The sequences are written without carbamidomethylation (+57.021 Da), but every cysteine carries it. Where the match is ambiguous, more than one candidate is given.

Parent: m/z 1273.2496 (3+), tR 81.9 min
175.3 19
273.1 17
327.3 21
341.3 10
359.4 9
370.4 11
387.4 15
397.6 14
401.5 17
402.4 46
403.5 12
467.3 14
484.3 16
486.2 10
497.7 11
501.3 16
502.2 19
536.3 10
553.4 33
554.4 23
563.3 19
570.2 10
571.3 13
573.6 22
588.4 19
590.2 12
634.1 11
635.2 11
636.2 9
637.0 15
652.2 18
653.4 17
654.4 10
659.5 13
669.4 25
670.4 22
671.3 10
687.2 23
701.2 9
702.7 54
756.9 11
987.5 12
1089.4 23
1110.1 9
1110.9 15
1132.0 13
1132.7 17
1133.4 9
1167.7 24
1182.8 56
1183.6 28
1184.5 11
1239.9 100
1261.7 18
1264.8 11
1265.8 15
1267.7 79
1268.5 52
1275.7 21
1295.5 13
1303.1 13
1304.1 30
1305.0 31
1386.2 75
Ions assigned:
y21 2+ 1182.8
y6 702.7
b7-H2O 669.4
y5 573.6
y1 175.3
y10 2+ 563.3
b6 588.4
b3 273.1
y3 401.5
b5 501.3
b4 387.4
y20 2+ 1132.0
a7 659.5
y9 987.5
b4-NH3 370.4
b23-H2O 2+ 1264.8
Best candidate: SGQNNSVFTLYELTSGEDTEDEEFHGLDEATLLR selected as M+1
Confidence: 30%

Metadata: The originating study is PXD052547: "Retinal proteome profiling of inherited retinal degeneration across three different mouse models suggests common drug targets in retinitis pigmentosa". Organism(s): Mus musculus. Sample conditions: material: retina; genotype: RhoP23H/WT heterozygous; health: retinitis pigmentosa model (autosomal dominant). Proteolysis was carried out with trypsin. Precursors were fragmented using HCD; instrument: Orbitrap Fusion Lumos. The fragment scans are low resolution (about ±0.5 m/z).